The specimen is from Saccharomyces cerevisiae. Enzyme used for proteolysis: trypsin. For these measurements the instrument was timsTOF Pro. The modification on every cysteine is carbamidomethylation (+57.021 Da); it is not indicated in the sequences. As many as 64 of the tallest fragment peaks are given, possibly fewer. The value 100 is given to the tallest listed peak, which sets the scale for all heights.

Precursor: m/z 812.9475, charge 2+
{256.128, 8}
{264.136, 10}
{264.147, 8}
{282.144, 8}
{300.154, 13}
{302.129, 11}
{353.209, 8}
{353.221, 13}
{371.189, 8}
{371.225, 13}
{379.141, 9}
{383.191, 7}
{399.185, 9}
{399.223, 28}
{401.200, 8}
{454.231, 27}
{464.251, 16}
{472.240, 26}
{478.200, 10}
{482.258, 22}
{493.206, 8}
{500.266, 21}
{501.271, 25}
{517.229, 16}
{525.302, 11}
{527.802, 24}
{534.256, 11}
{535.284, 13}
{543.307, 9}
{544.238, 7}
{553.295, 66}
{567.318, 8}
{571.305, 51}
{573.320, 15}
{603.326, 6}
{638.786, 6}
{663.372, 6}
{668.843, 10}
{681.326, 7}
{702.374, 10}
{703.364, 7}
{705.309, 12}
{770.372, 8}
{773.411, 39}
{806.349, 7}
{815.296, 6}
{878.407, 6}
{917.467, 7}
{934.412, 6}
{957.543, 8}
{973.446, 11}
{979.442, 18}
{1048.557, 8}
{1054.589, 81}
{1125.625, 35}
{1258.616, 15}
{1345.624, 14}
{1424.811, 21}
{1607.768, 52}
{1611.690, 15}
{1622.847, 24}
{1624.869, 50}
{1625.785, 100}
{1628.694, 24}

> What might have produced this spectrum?
  EAVVTAPAIAEQQGLK [secure]

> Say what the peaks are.
282.144 (b3-18), 300.154 (b3), 399.223 (b4), 482.258 (b5-18), 500.266 (b5), 527.802 (y10^2), 553.295 (b6-18), 571.305 (b6), 663.372 (y13^2), 702.374 (y6), 773.411 (y7), 957.543 (y9), 1054.589 (y10), 1125.625 (y11), 1424.811 (y14)